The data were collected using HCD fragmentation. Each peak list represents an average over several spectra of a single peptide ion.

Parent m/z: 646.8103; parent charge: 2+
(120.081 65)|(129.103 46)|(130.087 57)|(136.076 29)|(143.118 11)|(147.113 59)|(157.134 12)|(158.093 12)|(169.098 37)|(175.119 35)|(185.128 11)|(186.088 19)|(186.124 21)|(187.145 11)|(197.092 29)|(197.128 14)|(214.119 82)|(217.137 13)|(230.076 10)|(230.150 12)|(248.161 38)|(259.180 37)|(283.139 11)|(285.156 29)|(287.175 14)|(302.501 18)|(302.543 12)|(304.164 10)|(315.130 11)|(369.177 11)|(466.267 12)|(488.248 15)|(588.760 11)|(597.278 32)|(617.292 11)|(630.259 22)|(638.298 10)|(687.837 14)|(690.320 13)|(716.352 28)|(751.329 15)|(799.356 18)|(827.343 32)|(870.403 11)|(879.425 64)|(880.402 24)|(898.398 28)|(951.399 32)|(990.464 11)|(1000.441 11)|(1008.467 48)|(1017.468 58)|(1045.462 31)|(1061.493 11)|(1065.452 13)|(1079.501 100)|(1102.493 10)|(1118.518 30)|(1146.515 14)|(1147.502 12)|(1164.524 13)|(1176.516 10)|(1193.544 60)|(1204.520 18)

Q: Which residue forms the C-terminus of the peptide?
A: That is lysine (K).

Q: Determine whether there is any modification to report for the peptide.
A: Yes, it is modified: a sodium ion in place of a proton on E7.

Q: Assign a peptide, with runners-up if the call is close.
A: VNAEYVEAFTK with a sodium ion in place of a proton (+21.982 Da) (unlocalised) - 99%

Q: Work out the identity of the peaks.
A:
mz,ion
120.081,imm. F
129.103,y1-H2O
130.087,y1-NH3
136.076,imm. Y
147.113,y1
158.093,internal-NA-CO
186.088,internal-NA
186.124,a2
197.092,b2-NH3
214.119,b2
230.150,y2-H2O
248.161,y2
285.156,b3
315.130,internal-NAE
466.267,y4
588.760,y10-NH3++
597.278,y10++
617.292,y5
638.298,parent-NH3++
870.403,a8
879.425,y7
898.398,b8
990.464,y8-H2O
1008.467,y8
1017.468,a9
1045.462,b9
1061.493,y9-H2O
1079.501,y9
1118.518,a10
1146.515,b10
1147.502,b10 iso1
1176.516,y10-NH3
1193.544,y10

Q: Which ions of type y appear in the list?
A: y1, y2, y4, y5, y7, y8, y9 and y10.